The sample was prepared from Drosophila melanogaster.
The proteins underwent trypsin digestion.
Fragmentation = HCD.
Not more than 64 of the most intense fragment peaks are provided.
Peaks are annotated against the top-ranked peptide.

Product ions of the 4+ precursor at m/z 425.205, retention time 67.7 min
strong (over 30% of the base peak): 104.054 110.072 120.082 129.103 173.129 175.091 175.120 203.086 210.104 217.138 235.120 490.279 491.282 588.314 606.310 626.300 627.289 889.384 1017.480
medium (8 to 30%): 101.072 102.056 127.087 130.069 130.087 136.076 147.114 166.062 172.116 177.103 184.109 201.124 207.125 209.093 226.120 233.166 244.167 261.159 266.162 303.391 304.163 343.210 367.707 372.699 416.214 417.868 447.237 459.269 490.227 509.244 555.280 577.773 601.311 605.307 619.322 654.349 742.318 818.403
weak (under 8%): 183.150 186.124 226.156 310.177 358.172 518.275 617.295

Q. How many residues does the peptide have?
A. Peptide length = 14 residues.

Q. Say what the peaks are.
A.
| m/z | ion |
|---|---|
| 175.120 | y1 +R |
| 304.163 | y2 +E |
| 490.227 | y4 +GE |
| 627.289 | y5 +H |
| 742.318 | y6 +D |
| 889.384 | y7 +F |
| 1017.480 | y8 +K |
| 509.244 | y8(2+) |
| 577.773 | y9(2+) +H |
| 626.300 | y10(2+) +P |
| 417.868 | y10(3+) |
| 203.086 | b2 +MA |
| 617.295 | y10-H2O(2+) |
| 175.091 | a2 |
| 102.056 | E immonium |
| 104.054 | M immonium |
| 110.072 | H immonium |
| 120.082 | F immonium |

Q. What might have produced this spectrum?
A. MAMIPHKFDHGEER (confidence 99%)